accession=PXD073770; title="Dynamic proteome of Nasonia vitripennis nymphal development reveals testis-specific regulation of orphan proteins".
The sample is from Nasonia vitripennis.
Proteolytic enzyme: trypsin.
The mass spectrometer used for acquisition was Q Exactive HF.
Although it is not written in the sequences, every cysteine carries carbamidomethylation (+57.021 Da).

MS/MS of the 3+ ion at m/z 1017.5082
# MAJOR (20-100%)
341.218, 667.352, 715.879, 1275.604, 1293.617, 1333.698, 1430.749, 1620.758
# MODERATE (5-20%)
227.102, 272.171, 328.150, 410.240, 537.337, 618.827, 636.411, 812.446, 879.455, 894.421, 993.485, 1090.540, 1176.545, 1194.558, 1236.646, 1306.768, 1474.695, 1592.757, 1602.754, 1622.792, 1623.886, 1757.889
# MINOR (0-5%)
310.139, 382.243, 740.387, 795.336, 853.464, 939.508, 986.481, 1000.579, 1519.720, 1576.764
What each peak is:
341.218: y3
537.337: y5
636.411: y6
939.508: y9
1236.646: y12
618.827: y12^2
1333.698: y13
667.352: y13^2
1430.749: y14
715.879: y14^2
1757.889: y17
879.455: y17^2
1194.558: b12
1293.617: b13
1519.720: b15
1620.758: b16
1176.545: b12-18
1275.604: b13-18
1602.754: b16-18
1592.757: a16
227.102: int(PE)
310.139: int(PET-18)
328.150: int(PET)
Rank 1: TSSSTSLEADKSVPETPPPAETSDVPVPPK 90%
Calculated monoisotopic mass: 3049.4979 Da
Precursor mass error: +1.6 ppm
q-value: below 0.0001
Observed mass: 3049.503 Da
Order not fixed by the main ion series: T1-S12, P14-E15, P19-E21, T22-D24, P26-V27, P28-K30